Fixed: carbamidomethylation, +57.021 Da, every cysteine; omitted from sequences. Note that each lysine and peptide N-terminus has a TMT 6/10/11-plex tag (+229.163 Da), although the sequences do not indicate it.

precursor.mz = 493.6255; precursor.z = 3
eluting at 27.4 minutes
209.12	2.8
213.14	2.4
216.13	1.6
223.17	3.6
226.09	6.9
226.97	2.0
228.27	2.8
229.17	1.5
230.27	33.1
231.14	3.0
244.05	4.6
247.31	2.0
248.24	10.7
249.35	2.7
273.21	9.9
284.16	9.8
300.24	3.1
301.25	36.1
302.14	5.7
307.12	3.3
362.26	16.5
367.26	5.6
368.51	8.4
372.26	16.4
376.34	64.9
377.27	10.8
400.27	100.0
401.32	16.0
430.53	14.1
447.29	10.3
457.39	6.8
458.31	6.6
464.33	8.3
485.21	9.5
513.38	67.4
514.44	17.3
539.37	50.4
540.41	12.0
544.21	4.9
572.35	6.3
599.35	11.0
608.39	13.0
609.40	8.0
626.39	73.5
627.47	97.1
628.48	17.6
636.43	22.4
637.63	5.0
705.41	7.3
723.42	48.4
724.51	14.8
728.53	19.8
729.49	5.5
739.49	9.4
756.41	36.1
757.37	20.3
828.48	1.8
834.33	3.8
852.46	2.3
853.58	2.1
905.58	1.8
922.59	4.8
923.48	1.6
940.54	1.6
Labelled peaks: 376.34 is y1 +K | 539.37 is y2 +Y | 626.39 is y3 +S | 723.42 is y4 +P | 362.26 is y4^2 | 852.46 is y5 +E | 301.25 is b1 +A | 400.27 is b2 +V | 513.38 is b3 +I | 627.47 is b4 +N | 756.41 is b5 +E | 940.54 is b7 +PS | 608.39 is y3-H2O | 705.41 is y4-H2O | 739.49 is b5-NH3 | 922.59 is b7-H2O | 273.21 is a1 | 372.26 is a2 | 377.27 is y1 isotope | 401.32 is b2 isotope | 514.44 is b3 isotope | 628.48 is b4 isotope | 724.51 is y4 isotope | 757.37 is b5 isotope
Proposed peptide: AVINEPSYK [almost certain]
Molecular formula: C62[13C]8H113N13[15N]2O19
Matched intensity: 73%
Bond coverage: 8 of 8
Source protein: UDP-glucuronosyltransferase 2A3 (Ugt2a3, Q8BWQ1)
Position in protein: 431-439
Taxon: Mus musculus
Neutral mass: 1477.855 Da

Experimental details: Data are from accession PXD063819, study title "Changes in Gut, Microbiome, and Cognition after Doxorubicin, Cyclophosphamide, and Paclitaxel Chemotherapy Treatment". Organism of origin: Mus musculus. Digestion was done with trypsin. Instrument = Orbitrap Eclipse. Fragments were measured at unit resolution, so match them within 0.5 m/z.